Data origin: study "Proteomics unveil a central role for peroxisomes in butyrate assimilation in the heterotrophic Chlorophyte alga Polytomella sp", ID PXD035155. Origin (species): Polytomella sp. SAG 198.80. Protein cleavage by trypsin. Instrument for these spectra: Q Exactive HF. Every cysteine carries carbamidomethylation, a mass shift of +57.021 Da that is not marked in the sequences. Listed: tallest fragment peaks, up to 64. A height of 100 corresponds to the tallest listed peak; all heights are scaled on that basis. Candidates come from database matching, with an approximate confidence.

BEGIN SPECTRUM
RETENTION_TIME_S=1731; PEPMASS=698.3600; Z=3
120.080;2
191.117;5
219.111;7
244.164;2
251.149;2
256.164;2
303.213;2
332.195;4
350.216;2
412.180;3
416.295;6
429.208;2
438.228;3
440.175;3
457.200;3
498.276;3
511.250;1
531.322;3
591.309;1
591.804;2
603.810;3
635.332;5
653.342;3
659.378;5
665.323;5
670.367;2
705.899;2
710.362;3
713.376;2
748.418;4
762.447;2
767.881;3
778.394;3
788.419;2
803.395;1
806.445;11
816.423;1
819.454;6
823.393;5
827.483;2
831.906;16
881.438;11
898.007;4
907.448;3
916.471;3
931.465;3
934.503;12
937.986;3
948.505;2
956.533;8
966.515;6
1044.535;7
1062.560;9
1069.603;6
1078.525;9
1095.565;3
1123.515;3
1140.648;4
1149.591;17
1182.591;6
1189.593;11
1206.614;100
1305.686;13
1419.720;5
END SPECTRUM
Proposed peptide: AFIVGADNVGSQQFQDIRK (99%)
Monoisotopic mass: 2092.0702 Da
Precursor error: -5.7 ppm
Intensity explained: 67%
Backbone bonds with an ion: 16 of 18
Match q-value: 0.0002
Protein match: 60S acidic ribosomal protein P0 (PPAR00522_LOCUS22097, A0A7S0YXH1)
Order taken from the database: A1-F2, R18-K19
Peak annotations:
Imm-F: 120.080
a2: 191.117
b2: 219.111
y2: 303.213
b3: 332.195
y3: 416.295
y4: 531.322
y10 2+: 603.810
y11 2+: 653.342
y5: 659.378
y12 2+: 710.362
y13 2+: 767.881
y14 2+: 803.395
y6: 806.445
y15-NH3 2+: 823.393
y15 2+: 831.906
y16 2+: 881.438
y7: 934.503
y17 2+: 937.986
y8: 1062.560
y9: 1149.591
y10-NH3: 1189.593
y10: 1206.614
y11: 1305.686
y12: 1419.720